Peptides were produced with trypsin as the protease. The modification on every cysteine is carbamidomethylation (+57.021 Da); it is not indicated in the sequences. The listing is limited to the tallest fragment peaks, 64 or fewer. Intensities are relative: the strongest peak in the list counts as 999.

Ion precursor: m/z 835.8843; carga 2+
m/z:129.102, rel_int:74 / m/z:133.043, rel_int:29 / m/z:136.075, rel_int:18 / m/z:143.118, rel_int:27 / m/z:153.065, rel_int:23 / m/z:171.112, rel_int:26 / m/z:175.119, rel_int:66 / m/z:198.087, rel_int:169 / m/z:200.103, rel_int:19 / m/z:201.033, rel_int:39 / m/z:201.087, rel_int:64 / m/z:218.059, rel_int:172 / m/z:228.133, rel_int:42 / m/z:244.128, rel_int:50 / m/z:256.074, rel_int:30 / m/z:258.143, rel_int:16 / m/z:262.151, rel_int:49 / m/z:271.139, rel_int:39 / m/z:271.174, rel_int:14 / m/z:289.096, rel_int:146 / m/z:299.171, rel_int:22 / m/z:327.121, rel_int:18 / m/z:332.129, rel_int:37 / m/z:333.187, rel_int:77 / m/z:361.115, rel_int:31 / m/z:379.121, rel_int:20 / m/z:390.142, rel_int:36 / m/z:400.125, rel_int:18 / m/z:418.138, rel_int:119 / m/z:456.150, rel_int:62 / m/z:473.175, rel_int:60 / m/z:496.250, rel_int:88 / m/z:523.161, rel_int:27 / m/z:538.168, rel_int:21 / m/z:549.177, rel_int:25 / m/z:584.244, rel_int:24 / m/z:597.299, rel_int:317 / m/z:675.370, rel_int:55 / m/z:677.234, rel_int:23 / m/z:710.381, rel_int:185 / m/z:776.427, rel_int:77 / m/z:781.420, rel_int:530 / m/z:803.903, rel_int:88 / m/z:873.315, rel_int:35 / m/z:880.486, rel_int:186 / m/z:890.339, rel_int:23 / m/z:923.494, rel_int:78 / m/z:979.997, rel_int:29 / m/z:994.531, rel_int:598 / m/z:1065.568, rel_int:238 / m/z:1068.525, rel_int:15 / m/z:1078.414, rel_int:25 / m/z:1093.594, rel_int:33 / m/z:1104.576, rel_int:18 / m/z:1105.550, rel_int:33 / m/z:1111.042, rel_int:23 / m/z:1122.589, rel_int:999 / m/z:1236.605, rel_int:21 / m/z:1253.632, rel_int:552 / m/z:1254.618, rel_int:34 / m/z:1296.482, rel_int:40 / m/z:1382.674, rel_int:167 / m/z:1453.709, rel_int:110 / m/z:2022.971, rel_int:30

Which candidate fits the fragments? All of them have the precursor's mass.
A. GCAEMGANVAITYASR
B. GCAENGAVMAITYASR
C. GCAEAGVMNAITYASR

(A)

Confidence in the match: firm
Fragment ions: imm. C(cam) 133.04, imm. Y 136.08, y1 175.12, internal-AE 201.09, b2 218.06, y2 262.15, b3 289.10, internal-AEM 332.13, y3 333.19, internal-CAE 361.12, a4 390.14, b4-H2O 400.13, b4 418.14, y4 496.25, b5 549.18, y5 597.30, b7 677.23, y6 710.38, y7 781.42, b9-NH3 873.32, y8 880.49, b9 890.34, y9 994.53, y10 1065.57, y11-H2O 1104.58, y11 1122.59, y12-NH3 1236.61, y12 1253.63, y13 1382.67, y14 1453.71
Likely interfering peptide: VAGAAISSHM[Oxidation]DIDKVAFTGSTVVGR [z=3] - b2 171.11, b3 228.13, b4 299.17, y8 776.43, y9 923.49, y11 1093.59